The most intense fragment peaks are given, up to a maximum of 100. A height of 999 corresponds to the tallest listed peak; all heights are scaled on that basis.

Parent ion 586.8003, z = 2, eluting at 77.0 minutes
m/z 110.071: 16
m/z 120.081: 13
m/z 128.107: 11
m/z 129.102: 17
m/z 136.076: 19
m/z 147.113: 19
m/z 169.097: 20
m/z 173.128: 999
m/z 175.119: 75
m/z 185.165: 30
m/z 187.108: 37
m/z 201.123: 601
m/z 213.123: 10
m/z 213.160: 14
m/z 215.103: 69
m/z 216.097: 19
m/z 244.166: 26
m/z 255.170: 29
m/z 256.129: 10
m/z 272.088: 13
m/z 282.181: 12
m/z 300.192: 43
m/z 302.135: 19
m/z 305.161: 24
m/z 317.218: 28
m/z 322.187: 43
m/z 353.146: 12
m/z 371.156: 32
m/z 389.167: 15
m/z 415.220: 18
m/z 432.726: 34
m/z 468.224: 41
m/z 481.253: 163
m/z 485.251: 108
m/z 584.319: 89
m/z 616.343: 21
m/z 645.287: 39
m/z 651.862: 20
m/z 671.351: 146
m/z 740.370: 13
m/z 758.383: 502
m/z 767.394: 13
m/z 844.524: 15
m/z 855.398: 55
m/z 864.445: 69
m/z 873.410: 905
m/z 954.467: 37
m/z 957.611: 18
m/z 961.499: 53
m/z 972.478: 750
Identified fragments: a2 at 173.128; y7 at 873.410; y8 at 972.478; b2 at 201.123; y6 at 758.383; y5 at 671.351; y3 at 485.251; y4 at 584.319; y1 at 175.119; VD internal at 215.103; y7-18 at 855.398; y2 at 322.187; b3 at 300.192; y3-17 at 468.224; SV internal at 187.108; y8-18 at 954.467; LV-28 internal at 185.165; y2-17 at 305.161; SV-18 internal at 169.097; imm(Y) at 136.076; VDS internal at 302.135; b4 at 415.220; VDSS internal at 389.167; LV internal at 213.160; imm(F) at 120.081; y6-18 at 740.370; b3-18 at 282.181
Rank 1: SLVDSSVYFR (confidence 99%)
Mods: none
Monoisotopic mass: 1171.5873 Da
Mass error: -1.1 ppm
Intensity explained: 87%
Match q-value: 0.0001
Protein: BLOC-1-related complex subunit 8 (Borcs8, Q9D6Y4)
Location: 76-85
Taxon: Mus musculus
Precursor neutral mass: 1171.586 Da
Order not shown by the fragments: S1-L2

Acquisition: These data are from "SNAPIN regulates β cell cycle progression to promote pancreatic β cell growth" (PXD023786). Sampled organism(s): Mus musculus. Experimental condition: strain: Min6; material: pancreatic beta cell line cells; treatment: anti-Flag pull-down; extract: Flag immunoprecipitation eluate. Peptides were generated by digestion with trypsin. Fragmentation: HCD; instrument: Orbitrap Fusion Lumos.